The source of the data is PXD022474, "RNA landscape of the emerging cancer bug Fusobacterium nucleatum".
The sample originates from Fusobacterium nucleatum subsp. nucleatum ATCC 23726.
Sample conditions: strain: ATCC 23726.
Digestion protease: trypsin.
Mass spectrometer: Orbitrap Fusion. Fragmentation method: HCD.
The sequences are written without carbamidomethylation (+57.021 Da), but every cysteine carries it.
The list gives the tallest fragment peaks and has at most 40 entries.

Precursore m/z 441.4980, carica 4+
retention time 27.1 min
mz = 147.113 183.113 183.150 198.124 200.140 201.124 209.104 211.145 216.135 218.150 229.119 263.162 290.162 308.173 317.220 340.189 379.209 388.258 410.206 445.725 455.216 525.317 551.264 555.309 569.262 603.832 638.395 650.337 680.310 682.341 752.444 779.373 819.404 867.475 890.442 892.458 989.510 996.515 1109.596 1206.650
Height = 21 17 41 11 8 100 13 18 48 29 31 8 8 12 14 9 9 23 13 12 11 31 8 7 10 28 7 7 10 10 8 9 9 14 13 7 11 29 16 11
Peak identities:
147.11	y1 +K
218.15	y2 +A
317.22	y3 +V
388.26	y4 +A
525.32	y5 +H
263.16	y5²⁺
638.40	y6 +I
752.44	y7 +N
867.48	y8 +D
996.52	y9 +E
1109.60	y10 +L
555.31	y10²⁺
1206.65	y11 +P
603.83	y11²⁺
229.12	b2 +ID
200.14	y2-H2O
201.12	a2
183.15	internal PL-CO
198.12	internal SK-H2O
209.10	internal HA
211.15	internal PL
216.14	internal SK
308.17	internal HAV
340.19	internal PLE
379.21	internal HAVA
455.22	internal PLED
569.26	internal PLEDN
682.34	internal PLEDNI
Best hit: IDLSKPLEDNIHAVAK (0.99)
Monoisotopic mass: 1761.9625 Da | Matched intensity: 82% | Backbone bonds with an ion: 12 of 15 | Neutral mass: 1761.963 Da